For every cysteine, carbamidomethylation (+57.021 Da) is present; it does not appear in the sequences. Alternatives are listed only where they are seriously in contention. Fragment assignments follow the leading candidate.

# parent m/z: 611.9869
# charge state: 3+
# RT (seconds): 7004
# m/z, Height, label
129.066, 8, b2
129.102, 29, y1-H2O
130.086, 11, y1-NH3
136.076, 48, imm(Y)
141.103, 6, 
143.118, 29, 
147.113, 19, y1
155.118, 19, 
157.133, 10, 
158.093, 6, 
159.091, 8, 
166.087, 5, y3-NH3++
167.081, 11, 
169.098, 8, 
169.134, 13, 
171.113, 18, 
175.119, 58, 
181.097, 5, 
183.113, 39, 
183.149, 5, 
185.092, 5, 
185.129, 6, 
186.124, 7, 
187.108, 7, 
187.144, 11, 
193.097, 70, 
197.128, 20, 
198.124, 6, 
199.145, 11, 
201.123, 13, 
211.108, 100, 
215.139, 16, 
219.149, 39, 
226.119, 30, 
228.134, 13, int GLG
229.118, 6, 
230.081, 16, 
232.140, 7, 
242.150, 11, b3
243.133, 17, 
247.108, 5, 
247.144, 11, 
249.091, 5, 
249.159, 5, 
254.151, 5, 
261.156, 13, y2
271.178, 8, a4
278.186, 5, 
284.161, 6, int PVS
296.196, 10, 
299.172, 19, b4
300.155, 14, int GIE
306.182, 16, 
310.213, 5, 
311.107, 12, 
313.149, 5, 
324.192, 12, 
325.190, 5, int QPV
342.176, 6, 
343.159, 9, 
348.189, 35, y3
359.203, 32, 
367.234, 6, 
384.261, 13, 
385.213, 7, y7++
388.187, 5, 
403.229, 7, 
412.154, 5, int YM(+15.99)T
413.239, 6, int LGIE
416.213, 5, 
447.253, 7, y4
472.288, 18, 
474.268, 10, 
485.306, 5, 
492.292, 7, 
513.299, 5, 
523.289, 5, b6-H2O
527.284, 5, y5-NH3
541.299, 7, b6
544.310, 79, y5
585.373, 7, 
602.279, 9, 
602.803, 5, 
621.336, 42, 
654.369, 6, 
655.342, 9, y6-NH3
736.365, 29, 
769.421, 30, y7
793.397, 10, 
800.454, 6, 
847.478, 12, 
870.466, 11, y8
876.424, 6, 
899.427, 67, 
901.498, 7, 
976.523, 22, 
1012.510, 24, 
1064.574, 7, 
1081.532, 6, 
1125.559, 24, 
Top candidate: AGLGIEIYM(+15.99)TPQPVSNK
Estimated confidence: 99%
PTMs: oxidation on M9
Elemental formula: C81H132N20O26S
Calculated monoisotopic mass: 1832.9342 Da
Matched intensity: 27%
Bonds covered: 11 of 16
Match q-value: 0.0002
Taxon: Caenorhabditis elegans
Measured neutral mass: 1832.939 Da
Residues the ladder does not order: A1-G2, I5-E6, I7-M9, P11-Q12

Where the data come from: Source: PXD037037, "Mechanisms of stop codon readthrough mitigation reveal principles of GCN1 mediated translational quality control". The study's record names Caenorhabditis elegans and Homo sapiens. The peptides come from proteins digested with trypsin. Instrument = Q Exactive HF; fragmentation = HCD.